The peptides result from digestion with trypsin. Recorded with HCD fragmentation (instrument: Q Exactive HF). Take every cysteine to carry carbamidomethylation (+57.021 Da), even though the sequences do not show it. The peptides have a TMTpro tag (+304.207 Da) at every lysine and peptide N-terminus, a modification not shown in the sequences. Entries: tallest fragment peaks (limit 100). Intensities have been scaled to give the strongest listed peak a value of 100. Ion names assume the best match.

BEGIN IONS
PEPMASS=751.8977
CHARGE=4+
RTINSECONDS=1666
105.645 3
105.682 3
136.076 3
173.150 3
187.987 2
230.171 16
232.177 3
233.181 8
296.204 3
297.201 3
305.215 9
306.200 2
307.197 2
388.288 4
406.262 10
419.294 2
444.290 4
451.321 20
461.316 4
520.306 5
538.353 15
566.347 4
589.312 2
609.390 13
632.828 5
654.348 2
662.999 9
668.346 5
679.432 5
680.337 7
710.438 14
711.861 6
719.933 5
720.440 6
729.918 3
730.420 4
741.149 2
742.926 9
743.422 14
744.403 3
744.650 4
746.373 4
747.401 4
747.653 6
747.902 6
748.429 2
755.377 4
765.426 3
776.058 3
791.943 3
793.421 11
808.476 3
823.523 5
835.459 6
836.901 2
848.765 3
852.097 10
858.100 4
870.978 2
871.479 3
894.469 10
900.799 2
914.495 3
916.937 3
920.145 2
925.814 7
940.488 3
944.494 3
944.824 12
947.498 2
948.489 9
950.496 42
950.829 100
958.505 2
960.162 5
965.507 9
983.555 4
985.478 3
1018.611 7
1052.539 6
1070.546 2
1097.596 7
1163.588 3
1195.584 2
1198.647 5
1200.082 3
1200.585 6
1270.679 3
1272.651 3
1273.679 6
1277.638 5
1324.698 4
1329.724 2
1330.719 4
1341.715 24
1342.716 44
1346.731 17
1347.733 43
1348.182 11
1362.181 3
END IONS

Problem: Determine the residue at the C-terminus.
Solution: K, lysine.

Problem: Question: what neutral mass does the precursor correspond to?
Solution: Taking the proton mass 1.00728 off the m/z and then multiplying by 4 gives 3003.562 Da.

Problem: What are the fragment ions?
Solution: 451.321 -> y1 +K, 566.347 -> y2 +D, 679.432 -> y3 +L, 808.476 -> y4 +E, 1018.611 -> y6 +PI, 748.429 -> y10^2, 791.943 -> y11^2 +S, 835.459 -> y12^2 +S, 870.978 -> y13^2 +A, 914.495 -> y14^2 +S, 1272.651 -> y22^2, 848.765 -> y22^3, 461.316 -> b1 +R, 589.312 -> b9^2, 632.828 -> b10^2 +S, 668.346 -> b11^2 +A, 711.861 -> b12^2 +S, 755.377 -> b13^2 +S, 662.999 -> b17^3, 1163.588 -> b20^2 +PIE, 776.058 -> b20^3, 1277.638 -> b22^2 +LD, 852.097 -> b22^3, 746.373 -> b13-H2O^2, 985.478 -> b17-NH3^2, 747.401 -> parent-H2O^4, 747.653 -> parent-NH3^4, 136.076 -> imm(Y), 305.215 -> intact tag, 747.902 -> parent-NH3^4 M+1, 871.479 -> y13^2 M+1

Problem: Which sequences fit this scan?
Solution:
1) RPPSSSSSSSASSYTGRPIELDK, probability 90%

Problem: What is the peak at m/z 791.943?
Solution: Identity of m/z 791.943: y11^2 - the last 11 residues (SYTGRPIELDK), charge 2+.

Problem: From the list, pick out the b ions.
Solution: b1, b9, b10, b11, b12, b13, b17, b20 and b22.

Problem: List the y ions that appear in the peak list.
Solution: y1, y2, y3, y4, y6, y10, y11, y12, y13, y14 and y22.